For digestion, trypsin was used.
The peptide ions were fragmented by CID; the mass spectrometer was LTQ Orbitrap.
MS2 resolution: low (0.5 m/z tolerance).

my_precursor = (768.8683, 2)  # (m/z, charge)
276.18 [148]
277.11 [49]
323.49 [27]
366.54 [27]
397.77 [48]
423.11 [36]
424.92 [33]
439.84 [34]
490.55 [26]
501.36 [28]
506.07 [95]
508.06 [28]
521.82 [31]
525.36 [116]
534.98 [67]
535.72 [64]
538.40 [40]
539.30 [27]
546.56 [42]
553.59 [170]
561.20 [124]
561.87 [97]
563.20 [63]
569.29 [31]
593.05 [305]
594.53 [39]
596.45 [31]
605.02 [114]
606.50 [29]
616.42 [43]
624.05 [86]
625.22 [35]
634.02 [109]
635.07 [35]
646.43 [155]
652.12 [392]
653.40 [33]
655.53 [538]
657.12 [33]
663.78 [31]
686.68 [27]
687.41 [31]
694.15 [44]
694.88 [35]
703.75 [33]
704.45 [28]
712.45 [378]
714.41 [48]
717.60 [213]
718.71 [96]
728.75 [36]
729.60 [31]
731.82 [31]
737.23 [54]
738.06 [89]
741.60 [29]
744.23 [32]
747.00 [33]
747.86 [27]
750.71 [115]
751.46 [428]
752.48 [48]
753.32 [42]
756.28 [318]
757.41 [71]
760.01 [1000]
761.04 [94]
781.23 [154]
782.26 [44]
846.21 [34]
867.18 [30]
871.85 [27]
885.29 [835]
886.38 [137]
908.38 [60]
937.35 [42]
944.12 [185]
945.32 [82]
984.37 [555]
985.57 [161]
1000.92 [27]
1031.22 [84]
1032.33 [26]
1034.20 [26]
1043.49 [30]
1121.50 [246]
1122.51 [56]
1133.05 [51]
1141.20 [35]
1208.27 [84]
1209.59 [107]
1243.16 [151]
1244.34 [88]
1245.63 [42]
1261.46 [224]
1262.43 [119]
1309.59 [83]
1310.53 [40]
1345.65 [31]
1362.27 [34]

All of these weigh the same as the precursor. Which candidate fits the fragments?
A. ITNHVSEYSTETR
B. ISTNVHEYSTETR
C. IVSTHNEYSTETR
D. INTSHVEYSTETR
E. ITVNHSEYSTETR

Candidate D, INTSHVEYSTETR. Count of matched b and y ions: 14 for A, 14 for B, 13 for C, 20 for D and 12 for E.

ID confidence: high
Assigned peaks: [(276.18, "y2"), (506.07, "y4"), (593.05, "y5"), (756.28, "y6"), (885.29, "y7"), (984.37, "y8"), (1121.50, "y9"), (561.20, "y9++"), (1208.27, "y10"), (605.02, "y10++"), (1309.59, "y11"), (655.53, "y11++"), (712.45, "y12++"), (652.12, "b6"), (781.23, "b7"), (944.12, "b8"), (1031.22, "b9"), (1261.46, "b11"), (646.43, "y11-H2O++"), (525.36, "a5"), (760.01, "precursor-H2O++"), (757.41, "y6 13C"), (782.26, "b7 13C"), (886.38, "y7 13C"), (945.32, "b8 13C"), (1032.33, "b9 13C"), (1122.51, "y9 13C"), (1262.43, "b11 13C"), (1310.53, "y11 13C")]